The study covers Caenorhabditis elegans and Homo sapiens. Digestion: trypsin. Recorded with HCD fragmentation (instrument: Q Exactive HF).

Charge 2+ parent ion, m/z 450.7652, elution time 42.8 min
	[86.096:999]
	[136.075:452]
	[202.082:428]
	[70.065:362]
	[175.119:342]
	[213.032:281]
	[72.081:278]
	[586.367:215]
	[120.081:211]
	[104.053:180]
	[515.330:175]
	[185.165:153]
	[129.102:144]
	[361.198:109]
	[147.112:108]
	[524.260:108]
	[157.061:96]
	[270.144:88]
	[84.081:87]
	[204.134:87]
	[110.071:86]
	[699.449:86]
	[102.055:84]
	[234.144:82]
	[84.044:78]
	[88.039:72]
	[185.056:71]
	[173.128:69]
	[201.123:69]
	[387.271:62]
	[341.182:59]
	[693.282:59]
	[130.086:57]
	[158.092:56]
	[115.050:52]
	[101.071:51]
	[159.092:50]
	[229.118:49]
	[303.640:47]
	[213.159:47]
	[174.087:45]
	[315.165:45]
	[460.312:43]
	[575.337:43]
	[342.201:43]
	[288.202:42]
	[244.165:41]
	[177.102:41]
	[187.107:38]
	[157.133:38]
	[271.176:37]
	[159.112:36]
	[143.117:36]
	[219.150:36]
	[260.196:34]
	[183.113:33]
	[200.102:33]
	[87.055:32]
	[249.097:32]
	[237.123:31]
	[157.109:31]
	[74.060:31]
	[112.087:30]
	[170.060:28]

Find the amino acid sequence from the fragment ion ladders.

For the precursor at m/z 450.7652 in charge state 2+, the neutral mass is 899.516 Da.

Beginning at water plus a proton (19.018), read the y ions from the C-terminus:
y1 175.119: +156.101 = R
y2 288.202: +113.083 = L/I
y3 387.271: +99.069 = V
y4 515.330: +128.059 = Q
y5 586.367: +71.037 = A
y6 699.449: +113.082 = L/I
How far from the last y ion to MH+? 201.07 = possibly N + S

The b series is read from the N-terminus and starts from a proton (1.007):
b2 202.082: +201.075 = possibly N + S
b3 315.165: +113.083 = L/I

These singly charged ions give only part of the sequence: [gap 201.075]LAQVLR. L is written for L/I.

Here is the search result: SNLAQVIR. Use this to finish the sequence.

201.075 = SN (calculated 201.075)
Total: 899.519 Da calculated, 899.516 Da from the precursor.

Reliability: 0.99
What each peak is:
mz,ion
86.10,L/I immonium
202.08,b2
175.12,y1
72.08,V immonium
586.37,y5
515.33,y4
185.17,int VI-CO
699.45,y6
84.04,Q-NH3 immonium
185.06,b2-NH3
387.27,y3
158.09,y1-NH3
101.07,Q immonium
213.16,int VI
174.09,a2
315.17,b3
288.20,y2
271.18,y2-NH3
200.10,int AQ
87.06,N immonium
157.11,y1-H2O
112.09,R-NH3 immonium